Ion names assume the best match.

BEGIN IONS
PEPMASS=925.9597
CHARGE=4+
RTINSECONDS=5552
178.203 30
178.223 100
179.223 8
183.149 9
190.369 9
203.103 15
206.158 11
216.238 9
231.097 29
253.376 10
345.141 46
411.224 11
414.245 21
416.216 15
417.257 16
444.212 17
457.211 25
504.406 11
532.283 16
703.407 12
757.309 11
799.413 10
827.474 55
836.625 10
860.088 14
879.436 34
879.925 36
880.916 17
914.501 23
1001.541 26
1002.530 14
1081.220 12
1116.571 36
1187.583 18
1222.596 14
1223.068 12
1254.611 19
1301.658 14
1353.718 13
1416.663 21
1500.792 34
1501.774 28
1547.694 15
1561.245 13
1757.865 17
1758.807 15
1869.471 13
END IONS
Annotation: y2 +K[+114.0429]R = 417.257, y3 +D = 532.283, y6 +PVV = 827.474, y6(2+) = 414.245, y7 +S = 914.501, y8 +S = 1001.541, y9 +D = 1116.571, y10 +A = 1187.583, y11 +N = 1301.658, y12 +D = 1416.663, y13 +M = 1547.694, y15 +PL = 1757.865, y15(2+) = 879.436, y21(2+) = 1222.596, b2 +TE = 231.097, b3 +N = 345.141, b4 +V = 444.212, a2 = 203.103, a4 = 416.216, internal PVVD = 411.224, internal PLMD = 457.211
Possible peptides:
  TENVFVDEPLIHATTYIPLMDNADSSPVVDK[+114.0429]R (very likely)
PTMs: a diglycine remnant of ubiquitin on K31
Intensity explained: 50%
Neutral mass: 3699.810 Da
Stretches of unproven order: T1-E2, F5-I11, H12-I17, P18-L19, P27-V29, K31-R32

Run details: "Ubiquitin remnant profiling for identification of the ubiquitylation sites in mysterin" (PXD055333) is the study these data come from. The sample comes from Homo sapiens. Experimental condition: strain: HEK293T; material: cells; genotype: mysterin RING finger mutant (H4014N) overexpression; extract: K-ε-GG ubiquitin remnant peptide enrichment. Digestion enzyme: trypsin. Instrument: Orbitrap Fusion Lumos (fragmentation by HCD).